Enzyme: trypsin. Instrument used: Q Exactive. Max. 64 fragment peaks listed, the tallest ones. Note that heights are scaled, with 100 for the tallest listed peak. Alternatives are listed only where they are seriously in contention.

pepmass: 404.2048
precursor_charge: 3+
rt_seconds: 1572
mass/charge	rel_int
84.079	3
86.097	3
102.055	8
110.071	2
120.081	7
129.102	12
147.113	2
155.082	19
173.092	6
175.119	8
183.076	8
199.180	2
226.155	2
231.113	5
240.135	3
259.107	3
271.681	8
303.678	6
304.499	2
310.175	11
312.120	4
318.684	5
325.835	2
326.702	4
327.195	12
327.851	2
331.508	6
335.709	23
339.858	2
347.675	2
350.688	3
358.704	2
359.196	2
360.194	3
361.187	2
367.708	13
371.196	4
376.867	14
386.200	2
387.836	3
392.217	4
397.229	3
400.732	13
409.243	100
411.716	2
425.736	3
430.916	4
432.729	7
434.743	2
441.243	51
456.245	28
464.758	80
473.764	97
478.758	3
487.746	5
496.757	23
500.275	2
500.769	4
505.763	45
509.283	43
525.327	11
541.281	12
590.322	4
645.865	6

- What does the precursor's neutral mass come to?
  1209.593 Da, obtained as 3 × (m/z − 1.00728).

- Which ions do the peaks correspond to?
  175.119 y1, 303.678 y4^2+, 367.708 y5^2+, 441.243 y6^2+, 505.763 y7^2+, 541.281 y8^2+, 361.187 y8^3+, 271.681 y4-CH4SO^2+, 335.709 y5-CH4SO^2+, 359.196 y5-NH3^2+, 409.243 y6-CH4SO^2+, 432.729 y6-NH3^2+, 473.764 y7-CH4SO^2+, 496.757 y7-H2O^2+, 509.283 y8-CH4SO^2+, 183.076 b2-H2O, 312.120 b3-H2O, 102.055 a1, 173.092 a2, 120.081 Imm-F

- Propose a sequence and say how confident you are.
  EAEFQKM[Oxidation]RR [0.99]